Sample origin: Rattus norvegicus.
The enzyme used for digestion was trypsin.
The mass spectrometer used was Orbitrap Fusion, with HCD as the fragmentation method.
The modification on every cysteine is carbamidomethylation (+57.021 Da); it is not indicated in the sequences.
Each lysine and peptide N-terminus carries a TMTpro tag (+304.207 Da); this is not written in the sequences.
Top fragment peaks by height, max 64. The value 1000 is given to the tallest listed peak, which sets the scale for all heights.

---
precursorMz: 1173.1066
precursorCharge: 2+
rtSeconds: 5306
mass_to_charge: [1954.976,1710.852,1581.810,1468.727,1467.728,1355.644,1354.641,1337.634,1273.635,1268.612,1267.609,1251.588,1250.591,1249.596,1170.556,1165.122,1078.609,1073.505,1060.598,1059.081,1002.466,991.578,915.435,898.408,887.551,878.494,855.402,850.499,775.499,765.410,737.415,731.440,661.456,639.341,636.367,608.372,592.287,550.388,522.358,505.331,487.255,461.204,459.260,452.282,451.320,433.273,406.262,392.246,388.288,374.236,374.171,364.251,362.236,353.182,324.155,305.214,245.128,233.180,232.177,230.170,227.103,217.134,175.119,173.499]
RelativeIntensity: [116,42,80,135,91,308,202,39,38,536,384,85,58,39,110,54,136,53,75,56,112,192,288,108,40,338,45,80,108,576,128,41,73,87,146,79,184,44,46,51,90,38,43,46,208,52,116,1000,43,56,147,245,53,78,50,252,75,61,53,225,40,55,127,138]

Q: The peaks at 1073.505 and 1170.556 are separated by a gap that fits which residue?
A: Peak-to-peak difference 97.051; matches proline (P), residue mass 97.053.

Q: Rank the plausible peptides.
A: SPFEIISPPASPPEMTGQR, probability 0.99

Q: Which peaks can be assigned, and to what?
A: 175.119 = y1; 217.134 = int(PF-CO); 227.103 = int(PE); 245.128 = int(PF); 305.214 = cleaved tag; 324.155 = int(PPE); 353.182 = int(SPPA); 364.251 = a1; 374.171 = int(PFE); 392.246 = b1; 487.255 = int(PFEI); 592.287 = y5; 608.372 = a3; 636.367 = b3; 737.415 = a4; 765.410 = b4; 850.499 = a5; 878.494 = b5; 898.408 = y8-NH3; 915.435 = y8; 991.578 = b6; 1002.466 = y9; 1060.598 = b7-H2O; 1073.505 = y10; 1078.609 = b7; 1170.556 = y11; 1249.596 = y12-H2O; 1250.591 = y12-NH3; 1251.588 = y12-NH3 13C; 1267.609 = y12; 1268.612 = y12 13C; 1354.641 = y13; 1355.644 = y13 13C; 1467.728 = y14; 1468.727 = y14 13C

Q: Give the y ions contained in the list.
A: y1, y5, y8, y9, y10, y11, y12, y13 and y14.